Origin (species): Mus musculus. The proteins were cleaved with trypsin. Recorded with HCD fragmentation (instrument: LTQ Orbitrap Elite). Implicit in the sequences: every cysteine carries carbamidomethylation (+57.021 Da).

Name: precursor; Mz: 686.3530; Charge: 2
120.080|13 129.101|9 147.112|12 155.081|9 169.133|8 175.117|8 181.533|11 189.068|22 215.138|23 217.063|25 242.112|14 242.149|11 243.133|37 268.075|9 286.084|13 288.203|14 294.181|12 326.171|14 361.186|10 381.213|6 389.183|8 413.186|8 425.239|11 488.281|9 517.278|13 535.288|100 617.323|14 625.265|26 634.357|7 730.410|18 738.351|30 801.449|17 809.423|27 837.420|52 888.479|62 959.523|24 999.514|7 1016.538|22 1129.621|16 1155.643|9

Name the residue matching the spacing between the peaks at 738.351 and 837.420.
A gap of 99.069 fits valine (V), residue mass 99.068.

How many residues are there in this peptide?
It has 13 residues.

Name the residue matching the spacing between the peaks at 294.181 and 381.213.
A residue mass of 87.032, that of serine (S), matches the observed gap of 87.032.

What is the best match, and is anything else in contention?
M(+15.99)S(-18.01)PVPDLVPGSFK (very likely, 90%)

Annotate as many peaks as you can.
{"120.080": "immonium F", "129.101": "y_1-H2O", "147.112": "y_1", "155.081": "internal-PG", "189.068": "a_2", "217.063": "b_2", "242.112": "internal-PGS", "294.181": "y_2", "326.171": "internal-PDL", "381.213": "y_3", "389.183": "internal-PGSF", "413.186": "b_4", "425.239": "internal-VPDL", "517.278": "y_5-H2O", "535.288": "y_5", "617.323": "y_6-NH3", "625.265": "b_6", "634.357": "y_6", "730.410": "y_7-NH3", "738.351": "b_7", "809.423": "a_8", "837.420": "b_8", "959.523": "y_9", "1155.643": "y_11"}

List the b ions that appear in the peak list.
b2, b4, b6, b7 and b8.